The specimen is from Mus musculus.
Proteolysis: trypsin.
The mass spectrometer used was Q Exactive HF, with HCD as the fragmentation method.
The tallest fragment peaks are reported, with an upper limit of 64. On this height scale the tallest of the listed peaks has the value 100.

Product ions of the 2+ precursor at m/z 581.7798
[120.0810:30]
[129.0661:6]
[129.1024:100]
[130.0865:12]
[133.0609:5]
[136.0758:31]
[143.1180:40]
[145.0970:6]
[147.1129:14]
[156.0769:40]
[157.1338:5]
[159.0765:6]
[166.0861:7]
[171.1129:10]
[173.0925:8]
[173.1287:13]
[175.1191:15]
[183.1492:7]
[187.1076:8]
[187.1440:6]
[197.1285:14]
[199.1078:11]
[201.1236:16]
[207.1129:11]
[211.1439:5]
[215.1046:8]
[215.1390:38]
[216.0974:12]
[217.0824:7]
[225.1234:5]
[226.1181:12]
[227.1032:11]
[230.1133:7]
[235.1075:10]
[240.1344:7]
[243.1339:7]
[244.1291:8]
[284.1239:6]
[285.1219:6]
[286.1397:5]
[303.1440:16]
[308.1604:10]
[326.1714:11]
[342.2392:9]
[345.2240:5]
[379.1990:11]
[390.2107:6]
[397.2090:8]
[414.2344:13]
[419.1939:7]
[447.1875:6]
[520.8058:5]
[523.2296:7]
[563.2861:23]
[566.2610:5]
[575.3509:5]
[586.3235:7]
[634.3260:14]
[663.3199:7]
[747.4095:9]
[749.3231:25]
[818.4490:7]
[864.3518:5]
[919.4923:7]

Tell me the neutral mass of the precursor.
1161.545 Da. Working: subtract the proton mass 1.00728 from the m/z, then multiply by 2.

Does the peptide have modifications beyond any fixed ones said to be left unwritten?
No.

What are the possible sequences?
{"GIKDPEGYFH": 0.99}

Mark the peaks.
y1 156.0769, y2 303.1440, y4 523.2296, y6 749.3231, y7 864.3518, b2 171.1129, b4 414.2344, b4-NH3 397.2090, a2 143.1180, int(PEG) 284.1239, int(PEGY) 447.1875, imm. F 120.0810, imm. Y 136.0758